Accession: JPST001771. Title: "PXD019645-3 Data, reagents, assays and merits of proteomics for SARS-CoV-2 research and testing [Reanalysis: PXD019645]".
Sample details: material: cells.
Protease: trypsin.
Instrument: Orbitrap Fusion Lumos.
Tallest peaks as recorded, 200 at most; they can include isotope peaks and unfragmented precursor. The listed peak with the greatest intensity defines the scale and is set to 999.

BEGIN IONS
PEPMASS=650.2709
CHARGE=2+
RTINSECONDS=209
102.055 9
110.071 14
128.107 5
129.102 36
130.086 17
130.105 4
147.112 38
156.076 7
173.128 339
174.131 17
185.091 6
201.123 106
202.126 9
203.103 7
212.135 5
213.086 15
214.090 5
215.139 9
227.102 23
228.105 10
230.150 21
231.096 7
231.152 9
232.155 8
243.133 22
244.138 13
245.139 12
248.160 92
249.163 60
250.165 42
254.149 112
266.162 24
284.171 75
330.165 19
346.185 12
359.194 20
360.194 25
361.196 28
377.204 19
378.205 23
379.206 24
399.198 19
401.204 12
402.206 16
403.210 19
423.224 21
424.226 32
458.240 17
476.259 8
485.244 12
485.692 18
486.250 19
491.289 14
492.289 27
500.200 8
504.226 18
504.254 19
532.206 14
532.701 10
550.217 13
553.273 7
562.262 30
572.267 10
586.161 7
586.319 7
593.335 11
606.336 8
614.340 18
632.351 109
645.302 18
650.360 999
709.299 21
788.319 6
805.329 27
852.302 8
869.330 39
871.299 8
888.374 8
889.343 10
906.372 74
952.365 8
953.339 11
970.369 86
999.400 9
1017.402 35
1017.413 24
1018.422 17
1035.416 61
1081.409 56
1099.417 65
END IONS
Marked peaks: 147.11 is y1, 284.17 is y2, 399.20 is y3, 562.26 is y4, 709.30 is y5, 869.33 is y6, 970.37 is y7, 485.69 is y7^2, 1099.42 is y8, 550.22 is y8^2, 201.12 is b2, 330.17 is b3, 129.10 is y1-H2O, 130.09 is y1-NH3, 266.16 is y2-H2O, 645.30 is y5-CH4SO, 805.33 is y6-CH4SO, 852.30 is y6-NH3, 906.37 is y7-CH4SO, 952.37 is y7-H2O, 953.34 is y7-NH3, 1035.42 is y8-CH4SO, 1081.41 is y8-H2O, 173.13 is a2, 203.10 is internal ET-CO, 213.09 is internal ET-H2O, 215.14 is internal LE-CO, 231.10 is internal ET, 243.13 is internal LE, 586.16 is internal C[+57.0215]M[+15.9949]YD, 102.06 is imm E, 110.07 is imm H, 130.11 is y1-H2O isotope, 174.13 is a2 isotope, 202.13 is b2 isotope, 214.09 is internal ET-H2O isotope
Plausible peptides:
1. SLETC[+57.0215]M[+15.9949]YDHK (99%)
Elemental formula: C53H82N14O20S2
Error: +0.1 ppm
Share of listed intensity explained: 39%
Backbone bonds with an ion: 8 of 9
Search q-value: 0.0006